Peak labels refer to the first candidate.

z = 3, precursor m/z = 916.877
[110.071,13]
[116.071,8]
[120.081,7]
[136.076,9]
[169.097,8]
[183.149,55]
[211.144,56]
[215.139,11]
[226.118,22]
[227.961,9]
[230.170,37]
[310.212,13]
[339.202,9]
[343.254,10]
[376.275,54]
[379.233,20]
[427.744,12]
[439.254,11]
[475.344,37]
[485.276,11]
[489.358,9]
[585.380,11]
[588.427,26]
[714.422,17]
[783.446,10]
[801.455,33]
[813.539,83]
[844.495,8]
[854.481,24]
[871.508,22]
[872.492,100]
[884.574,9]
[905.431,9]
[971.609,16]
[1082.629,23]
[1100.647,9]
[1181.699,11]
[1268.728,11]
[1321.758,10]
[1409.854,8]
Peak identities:
872.492: b6
813.539: y5
211.144: int PI
183.149: int PI-CO
376.275: y1
230.170: intact tag
475.344: y2
801.455: b5
588.427: y3
854.481: b6-H2O
1082.629: b8
226.118: int PQ
714.422: b4
971.609: y7
310.212: int PIV
1181.699: b9
1268.728: b10
439.254: int PLVE
585.380: b3
343.254: b1
783.446: b5-H2O
1321.758: b11-H2O
1100.647: y8
339.202: int PQI
884.574: y6
1409.854: y11
844.495: a6
169.097: int AP
Possible identities:
1) [+229.1629]-ILQ[+0.9840]ESAPIVSAPLVESAPQIVK[+229.1629]: strong
Elemental formula: C120[13C]8H216N26[15N]2O37
Calculated monoisotopic mass: 2747.6090 Da
Observed mass: 2747.609 Da
Residues whose order the peaks leave open: L2-Q3, P7-I8, P12-V14, P18-Q19

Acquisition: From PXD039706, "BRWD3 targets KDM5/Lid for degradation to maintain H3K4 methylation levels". Taxon: Drosophila melanogaster. Experimental condition: material: embryos; time: 18-24 h after egg laying; extract: anti-HA immunoprecipitation; mixed conditions: BRWD3-HA IP and Oregon-R control IP, 3 replicates each. The digestion used trypsin. Fragmentation by HCD; spectra measured on Orbitrap Fusion.